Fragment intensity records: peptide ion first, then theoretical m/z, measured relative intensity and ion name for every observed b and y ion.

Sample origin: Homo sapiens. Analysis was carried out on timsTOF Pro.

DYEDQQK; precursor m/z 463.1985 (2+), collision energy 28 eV
403.230 97 y3; 408.140 61 b3; 518.257 100 y4
647.299 97 y5; 810.363 74 y6

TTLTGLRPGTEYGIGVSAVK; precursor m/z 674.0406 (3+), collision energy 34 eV
404.250 36 y4; 417.234 45 b4; 503.319 60 y5
560.340 24 y6; 639.340 41 y13(2+); 673.424 51 y7
717.391 45 y14(2+); 730.446 48 y8; 743.441 18 b7
802.444 53 y16(2+); 852.968 100 y17(2+); 909.510 47 y18(2+)
960.033 26 y19(2+); 998.563 21 b10; 1277.674 9 y13

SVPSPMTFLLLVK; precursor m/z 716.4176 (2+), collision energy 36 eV
284.160 100 b3; 585.433 63 y5; 732.502 67 y6
833.549 73 y7; 964.590 13 y8; 1061.643 10 y9
1148.675 68 y10; 1245.728 59 y11

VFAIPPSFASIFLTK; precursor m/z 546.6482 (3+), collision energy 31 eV
247.144 78 b2; 318.181 58 b3; 431.265 84 b4
508.313 68 y4; 528.318 100 b5; 604.340 88 y11(2+)
621.397 56 y5; 708.429 83 y6; 712.403 42 b7
779.466 97 y7; 1013.567 37 y9

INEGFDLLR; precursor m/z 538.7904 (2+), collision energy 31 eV
401.287 69 y3; 516.314 100 y4; 663.382 92 y5
720.404 70 y6; 849.446 39 y7; 963.489 79 y8

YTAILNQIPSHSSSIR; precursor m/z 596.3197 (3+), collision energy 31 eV
265.118 11 b2; 288.203 8 y2; 336.155 8 b3
375.235 9 y3; 387.199 18 y7(2+); 435.725 11 y8(2+)
449.239 6 b4; 462.267 8 y4; 492.267 12 y9(2+)
549.299 19 y5; 556.296 12 y10(2+); 562.324 7 b5
613.318 12 y11(2+); 669.860 25 y12(2+); 676.366 9 b6
686.358 8 y6; 726.402 8 y13(2+); 761.920 18 y14(2+)
773.390 8 y7; 804.425 10 b7; 812.444 12 y15(2+)
870.443 100 y8; 983.527 11 y9; 1111.585 4 y10
1225.628 13 y11; 1338.712 4 y12